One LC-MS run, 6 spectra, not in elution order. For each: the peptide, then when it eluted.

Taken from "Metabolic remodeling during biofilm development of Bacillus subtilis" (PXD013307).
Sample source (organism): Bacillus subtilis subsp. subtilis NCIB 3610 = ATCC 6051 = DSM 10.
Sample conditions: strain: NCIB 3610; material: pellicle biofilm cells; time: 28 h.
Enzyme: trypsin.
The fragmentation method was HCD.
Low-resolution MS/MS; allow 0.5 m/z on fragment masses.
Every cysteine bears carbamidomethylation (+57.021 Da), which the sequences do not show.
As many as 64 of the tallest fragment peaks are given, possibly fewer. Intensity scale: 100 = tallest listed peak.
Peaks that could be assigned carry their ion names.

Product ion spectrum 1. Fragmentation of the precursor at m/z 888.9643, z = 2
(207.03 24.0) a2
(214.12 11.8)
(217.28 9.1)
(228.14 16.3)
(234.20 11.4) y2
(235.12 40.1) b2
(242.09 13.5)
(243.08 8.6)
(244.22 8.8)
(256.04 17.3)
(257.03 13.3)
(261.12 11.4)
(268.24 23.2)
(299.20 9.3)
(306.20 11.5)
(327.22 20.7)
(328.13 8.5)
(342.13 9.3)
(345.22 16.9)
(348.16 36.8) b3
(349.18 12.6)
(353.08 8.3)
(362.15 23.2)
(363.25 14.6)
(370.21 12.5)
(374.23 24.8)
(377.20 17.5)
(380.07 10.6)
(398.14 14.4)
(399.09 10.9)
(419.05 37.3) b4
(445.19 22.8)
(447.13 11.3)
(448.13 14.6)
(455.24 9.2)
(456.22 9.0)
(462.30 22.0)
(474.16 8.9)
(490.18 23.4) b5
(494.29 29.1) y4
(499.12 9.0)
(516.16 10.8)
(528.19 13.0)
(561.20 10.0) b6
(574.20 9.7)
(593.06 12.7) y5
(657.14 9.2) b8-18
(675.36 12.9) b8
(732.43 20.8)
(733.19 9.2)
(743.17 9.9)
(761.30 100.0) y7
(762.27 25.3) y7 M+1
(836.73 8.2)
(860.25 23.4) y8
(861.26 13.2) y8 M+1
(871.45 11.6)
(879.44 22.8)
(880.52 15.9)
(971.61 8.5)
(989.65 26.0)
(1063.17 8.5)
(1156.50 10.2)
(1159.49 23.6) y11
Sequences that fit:
1) AYLAAAGGIEVPAVMESK: 99%
Elution time: 48.9 minutes

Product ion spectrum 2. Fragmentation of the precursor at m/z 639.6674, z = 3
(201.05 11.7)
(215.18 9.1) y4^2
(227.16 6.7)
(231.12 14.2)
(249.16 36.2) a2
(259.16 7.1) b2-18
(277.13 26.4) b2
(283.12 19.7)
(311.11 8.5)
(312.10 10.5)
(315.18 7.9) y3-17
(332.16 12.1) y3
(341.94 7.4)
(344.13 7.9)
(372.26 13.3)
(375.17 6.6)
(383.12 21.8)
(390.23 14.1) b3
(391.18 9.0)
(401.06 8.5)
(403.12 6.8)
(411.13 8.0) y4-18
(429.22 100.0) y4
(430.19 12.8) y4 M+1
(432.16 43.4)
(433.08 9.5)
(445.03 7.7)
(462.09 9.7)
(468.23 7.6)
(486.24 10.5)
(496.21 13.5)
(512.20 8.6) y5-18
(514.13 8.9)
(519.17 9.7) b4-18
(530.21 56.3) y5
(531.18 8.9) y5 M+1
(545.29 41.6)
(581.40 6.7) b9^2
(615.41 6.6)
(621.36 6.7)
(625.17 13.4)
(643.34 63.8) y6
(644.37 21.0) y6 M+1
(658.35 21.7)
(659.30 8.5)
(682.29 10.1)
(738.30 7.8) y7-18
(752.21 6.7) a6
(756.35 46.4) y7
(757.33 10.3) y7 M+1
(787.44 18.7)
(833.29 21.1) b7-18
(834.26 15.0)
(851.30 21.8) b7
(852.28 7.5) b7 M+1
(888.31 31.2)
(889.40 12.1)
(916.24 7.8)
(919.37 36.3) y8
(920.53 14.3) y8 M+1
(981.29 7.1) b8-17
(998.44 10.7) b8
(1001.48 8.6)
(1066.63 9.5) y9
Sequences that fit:
1) EFLFENAFYILTPGQK: 99%
Elution time: 66.8 minutes

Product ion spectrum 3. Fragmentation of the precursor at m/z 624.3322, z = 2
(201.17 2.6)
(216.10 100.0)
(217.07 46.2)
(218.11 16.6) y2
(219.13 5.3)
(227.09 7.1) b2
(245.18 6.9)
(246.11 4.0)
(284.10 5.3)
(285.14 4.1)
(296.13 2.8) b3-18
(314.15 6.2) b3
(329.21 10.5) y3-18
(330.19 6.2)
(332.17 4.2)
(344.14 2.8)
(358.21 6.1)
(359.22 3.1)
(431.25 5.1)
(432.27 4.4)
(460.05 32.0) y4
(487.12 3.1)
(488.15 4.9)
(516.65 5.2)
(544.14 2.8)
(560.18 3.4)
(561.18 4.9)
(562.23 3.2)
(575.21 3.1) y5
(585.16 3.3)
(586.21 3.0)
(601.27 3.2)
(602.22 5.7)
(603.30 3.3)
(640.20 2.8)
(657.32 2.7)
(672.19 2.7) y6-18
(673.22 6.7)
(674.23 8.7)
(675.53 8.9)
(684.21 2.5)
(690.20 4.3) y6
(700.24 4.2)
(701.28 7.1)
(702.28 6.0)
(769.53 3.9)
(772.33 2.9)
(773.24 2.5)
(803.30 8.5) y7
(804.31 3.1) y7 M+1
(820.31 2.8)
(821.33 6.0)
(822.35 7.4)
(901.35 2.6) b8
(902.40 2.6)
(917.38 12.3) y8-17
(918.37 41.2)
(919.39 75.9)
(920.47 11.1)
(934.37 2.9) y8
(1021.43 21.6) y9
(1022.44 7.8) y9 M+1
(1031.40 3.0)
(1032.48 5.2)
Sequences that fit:
1) LISMLDDLEAK: 99%
Elution time: 47.8 minutes

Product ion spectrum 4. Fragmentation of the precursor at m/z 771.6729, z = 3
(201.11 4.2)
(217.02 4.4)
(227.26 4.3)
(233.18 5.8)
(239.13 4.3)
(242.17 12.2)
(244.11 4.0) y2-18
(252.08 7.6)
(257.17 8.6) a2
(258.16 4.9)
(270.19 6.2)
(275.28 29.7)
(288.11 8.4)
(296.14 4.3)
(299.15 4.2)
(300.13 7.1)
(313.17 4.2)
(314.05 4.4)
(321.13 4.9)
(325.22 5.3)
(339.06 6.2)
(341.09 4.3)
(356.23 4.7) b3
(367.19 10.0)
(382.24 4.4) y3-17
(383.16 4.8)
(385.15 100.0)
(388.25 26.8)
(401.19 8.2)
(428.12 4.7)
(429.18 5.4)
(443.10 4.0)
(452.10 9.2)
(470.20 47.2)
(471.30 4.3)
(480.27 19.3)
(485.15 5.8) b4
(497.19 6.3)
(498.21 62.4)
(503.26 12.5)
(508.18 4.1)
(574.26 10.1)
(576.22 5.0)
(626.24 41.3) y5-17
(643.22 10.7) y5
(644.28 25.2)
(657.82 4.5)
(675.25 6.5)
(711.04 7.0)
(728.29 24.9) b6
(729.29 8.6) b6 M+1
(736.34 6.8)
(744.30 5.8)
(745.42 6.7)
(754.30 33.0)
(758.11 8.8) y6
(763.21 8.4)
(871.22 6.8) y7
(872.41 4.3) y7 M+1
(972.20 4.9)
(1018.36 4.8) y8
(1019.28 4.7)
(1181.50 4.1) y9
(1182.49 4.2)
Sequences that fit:
1) RQAEQDPFCYFIDDEHSR: 99%
Elution time: 42.0 minutes

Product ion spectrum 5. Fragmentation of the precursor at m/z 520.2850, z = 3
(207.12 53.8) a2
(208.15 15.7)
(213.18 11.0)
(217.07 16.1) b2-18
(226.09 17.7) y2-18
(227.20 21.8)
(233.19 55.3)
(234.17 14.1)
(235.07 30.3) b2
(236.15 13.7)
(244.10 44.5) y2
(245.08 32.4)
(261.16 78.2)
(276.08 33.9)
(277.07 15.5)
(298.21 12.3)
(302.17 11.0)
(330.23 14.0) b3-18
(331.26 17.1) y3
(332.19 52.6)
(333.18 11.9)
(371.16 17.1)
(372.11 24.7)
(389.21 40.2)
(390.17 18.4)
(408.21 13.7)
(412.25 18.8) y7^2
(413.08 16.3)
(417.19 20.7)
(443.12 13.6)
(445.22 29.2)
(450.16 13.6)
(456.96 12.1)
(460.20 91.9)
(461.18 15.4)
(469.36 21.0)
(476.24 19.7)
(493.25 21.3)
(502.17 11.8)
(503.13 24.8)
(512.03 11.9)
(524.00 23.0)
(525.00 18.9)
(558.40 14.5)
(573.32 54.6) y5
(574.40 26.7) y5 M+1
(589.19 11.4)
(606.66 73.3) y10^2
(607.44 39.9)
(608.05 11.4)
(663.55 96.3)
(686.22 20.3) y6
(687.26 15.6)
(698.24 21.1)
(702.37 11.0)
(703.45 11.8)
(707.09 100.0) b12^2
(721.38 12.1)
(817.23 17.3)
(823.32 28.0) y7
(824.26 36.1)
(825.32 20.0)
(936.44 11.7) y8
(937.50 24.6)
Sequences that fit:
1) FSLFQIHLNQSPK: 99%
Elution time: 48.0 minutes

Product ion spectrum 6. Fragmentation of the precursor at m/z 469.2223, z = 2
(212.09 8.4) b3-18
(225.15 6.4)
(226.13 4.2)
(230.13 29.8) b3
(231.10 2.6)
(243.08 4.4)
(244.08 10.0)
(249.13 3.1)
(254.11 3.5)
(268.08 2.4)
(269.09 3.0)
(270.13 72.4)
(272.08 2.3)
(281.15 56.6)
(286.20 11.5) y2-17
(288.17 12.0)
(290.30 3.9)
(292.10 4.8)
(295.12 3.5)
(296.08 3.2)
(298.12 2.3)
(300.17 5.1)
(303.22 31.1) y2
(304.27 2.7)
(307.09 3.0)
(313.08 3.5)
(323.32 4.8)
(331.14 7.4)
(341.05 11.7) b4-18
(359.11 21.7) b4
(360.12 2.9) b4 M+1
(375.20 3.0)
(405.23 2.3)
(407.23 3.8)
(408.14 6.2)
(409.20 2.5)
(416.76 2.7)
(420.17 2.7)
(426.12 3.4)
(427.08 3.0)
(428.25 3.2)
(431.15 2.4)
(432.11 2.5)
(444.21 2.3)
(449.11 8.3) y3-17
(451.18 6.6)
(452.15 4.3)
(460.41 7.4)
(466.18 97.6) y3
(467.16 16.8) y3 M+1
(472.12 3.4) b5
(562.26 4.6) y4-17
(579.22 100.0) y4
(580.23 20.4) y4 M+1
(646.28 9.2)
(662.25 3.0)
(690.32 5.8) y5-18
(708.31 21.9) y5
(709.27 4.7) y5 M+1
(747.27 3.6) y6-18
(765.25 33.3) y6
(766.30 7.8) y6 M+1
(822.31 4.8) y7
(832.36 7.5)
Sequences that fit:
1) DGGELYQR: 99%
Elution time: 20.4 minutes